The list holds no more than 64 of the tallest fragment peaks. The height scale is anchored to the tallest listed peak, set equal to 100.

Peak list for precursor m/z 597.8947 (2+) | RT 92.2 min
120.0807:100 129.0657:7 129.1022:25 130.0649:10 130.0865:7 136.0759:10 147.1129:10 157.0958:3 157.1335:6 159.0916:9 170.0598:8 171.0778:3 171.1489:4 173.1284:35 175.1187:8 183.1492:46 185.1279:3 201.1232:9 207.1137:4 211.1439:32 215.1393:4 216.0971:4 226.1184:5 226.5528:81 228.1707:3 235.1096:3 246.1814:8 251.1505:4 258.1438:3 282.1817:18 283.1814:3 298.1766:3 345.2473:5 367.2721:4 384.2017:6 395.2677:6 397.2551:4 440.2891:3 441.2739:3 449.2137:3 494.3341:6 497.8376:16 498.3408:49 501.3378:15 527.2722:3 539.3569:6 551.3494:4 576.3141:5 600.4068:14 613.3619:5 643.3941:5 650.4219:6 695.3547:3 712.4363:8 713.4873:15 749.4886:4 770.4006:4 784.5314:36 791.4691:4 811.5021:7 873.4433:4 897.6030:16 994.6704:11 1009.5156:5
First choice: SLPLALVGVVVK
P(correct): 99%
Modified residues: none; Molecular formula: C57H103N13O14; Theoretical neutral mass: 1193.7747 Da; Precursor mass error: +0.1 ppm; Protein match: M18 family aminopeptidase (Ferpe_0782, H9UBK6); Protein positions: 125-136; Termini: one end was not made by the enzyme; Order not shown by the fragments: S1-L2, G8-V9
Annotation:
| m/z | ion |
|---|---|
| 129.1022 | y1-H2O+ |
| 130.0865 | y1-NH3+ |
| 147.1129 | y1+ |
| 173.1284 | a2+ |
| 201.1232 | b2+ |
| 228.1707 | y2-H2O+ |
| 246.1814 | y2+ |
| 282.1817 | int. PLA |
| 298.1766 | b3+ |
| 345.2473 | y3+ |
| 395.2677 | int. LPLA |
| 494.3341 | int. PLALV |
| 497.8376 | y10++ |
| 501.3378 | y5+ |
| 600.4068 | y6+ |
| 713.4873 | y7+ |
| 784.5314 | y8+ |
| 897.6030 | y9+ |
| 994.6704 | y10+ |

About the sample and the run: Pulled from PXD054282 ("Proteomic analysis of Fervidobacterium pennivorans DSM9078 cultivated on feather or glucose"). Origin (species): Fervidobacterium pennivorans DSM 9078. Sample details: strain: DSM 9078; genome: CP003260. Protease for the digest: trypsin. The mass spectrometer was Orbitrap Exploris 480.